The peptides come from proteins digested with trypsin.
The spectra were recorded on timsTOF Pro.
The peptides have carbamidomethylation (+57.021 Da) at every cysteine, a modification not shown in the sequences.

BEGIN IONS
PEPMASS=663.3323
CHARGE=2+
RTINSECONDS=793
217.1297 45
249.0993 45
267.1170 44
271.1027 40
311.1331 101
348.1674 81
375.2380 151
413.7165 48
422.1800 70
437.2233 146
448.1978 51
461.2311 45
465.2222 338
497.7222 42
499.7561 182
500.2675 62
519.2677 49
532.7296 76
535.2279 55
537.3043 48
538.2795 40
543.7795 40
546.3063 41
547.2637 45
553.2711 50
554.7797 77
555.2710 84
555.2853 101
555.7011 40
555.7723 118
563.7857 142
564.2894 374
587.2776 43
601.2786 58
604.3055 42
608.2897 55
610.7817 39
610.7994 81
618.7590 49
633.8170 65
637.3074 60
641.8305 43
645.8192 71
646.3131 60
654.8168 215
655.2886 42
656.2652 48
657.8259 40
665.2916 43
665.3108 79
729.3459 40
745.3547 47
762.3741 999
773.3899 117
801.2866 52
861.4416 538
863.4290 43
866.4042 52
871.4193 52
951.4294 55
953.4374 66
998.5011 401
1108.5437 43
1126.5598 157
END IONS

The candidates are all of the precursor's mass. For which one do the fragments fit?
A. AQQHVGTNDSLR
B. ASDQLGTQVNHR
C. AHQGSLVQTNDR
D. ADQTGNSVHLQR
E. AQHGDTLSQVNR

A, which is AQQHVGTNDSLR.

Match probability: 0.99
Annotation: 375.2380: y3 | 604.3055: y5 | 762.3741: y7 | 861.4416: y8 | 998.5011: y9 | 499.7561: y9^2+ | 1126.5598: y10 | 563.7857: y10^2+ | 465.2222: b4 | 564.2894: b5 | 951.4294: b9 | 587.2776: y5-NH3 | 745.3547: y7-NH3 | 1108.5437: y10-H2O | 554.7797: y10-H2O^2+ | 555.2710: y10-NH3^2+ | 311.1331: b3-NH3 | 448.1978: b4-NH3 | 547.2637: b5-NH3 | 437.2233: a4 | 654.8168: precursor-NH3^2+ | 555.2853: y10-H2O^2+ isotope